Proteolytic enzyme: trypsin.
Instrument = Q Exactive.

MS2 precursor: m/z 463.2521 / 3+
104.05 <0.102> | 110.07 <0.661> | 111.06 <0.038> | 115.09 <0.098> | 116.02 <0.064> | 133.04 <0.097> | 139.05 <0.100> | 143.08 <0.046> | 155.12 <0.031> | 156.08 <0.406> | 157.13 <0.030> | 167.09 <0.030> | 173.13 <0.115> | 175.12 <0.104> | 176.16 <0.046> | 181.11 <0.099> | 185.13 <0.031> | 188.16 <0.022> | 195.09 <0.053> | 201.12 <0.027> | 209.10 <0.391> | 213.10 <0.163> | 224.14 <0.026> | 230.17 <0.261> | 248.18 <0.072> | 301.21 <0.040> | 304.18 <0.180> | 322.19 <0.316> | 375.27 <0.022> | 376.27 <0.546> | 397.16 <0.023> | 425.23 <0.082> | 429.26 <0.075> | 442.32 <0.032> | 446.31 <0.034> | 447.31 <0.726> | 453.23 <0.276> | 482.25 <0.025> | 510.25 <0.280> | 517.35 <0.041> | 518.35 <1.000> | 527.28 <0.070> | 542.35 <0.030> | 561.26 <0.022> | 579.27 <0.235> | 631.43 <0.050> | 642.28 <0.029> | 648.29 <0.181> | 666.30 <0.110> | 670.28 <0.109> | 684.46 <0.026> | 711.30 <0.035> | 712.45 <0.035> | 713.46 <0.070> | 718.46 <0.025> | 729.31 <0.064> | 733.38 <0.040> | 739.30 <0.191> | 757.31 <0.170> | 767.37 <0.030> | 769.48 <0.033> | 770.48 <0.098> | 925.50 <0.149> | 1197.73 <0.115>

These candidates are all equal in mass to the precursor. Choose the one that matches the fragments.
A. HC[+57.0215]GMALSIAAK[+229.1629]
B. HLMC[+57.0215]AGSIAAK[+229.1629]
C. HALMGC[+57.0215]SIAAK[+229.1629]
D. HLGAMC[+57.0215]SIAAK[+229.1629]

C, HALMGC[+57.0215]SIAAK[+229.1629]. Matched b and y ions by option: 7 for A, 7 for B, 11 for C and 8 for D.

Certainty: 99%
Fragment annotation:
y1: 376.27
y2: 447.31
y3: 518.35
y4: 631.43
y5: 718.46
b2: 209.10
b3: 322.19
b4: 453.23
b5: 510.25
b6: 670.28
b7: 757.31
b3-18: 304.18
b7-18: 739.30
a2: 181.11
a4: 425.23
a5: 482.25
a6: 642.28
a7: 729.31
AA-28 internal: 115.09
AA internal: 143.08
AL-28 internal: 157.13
SI-28 internal: 173.13
AL internal: 185.13
SI internal: 201.12
imm. M: 104.05
imm. H: 110.07
imm. C(cam): 133.04
intact tag: 230.17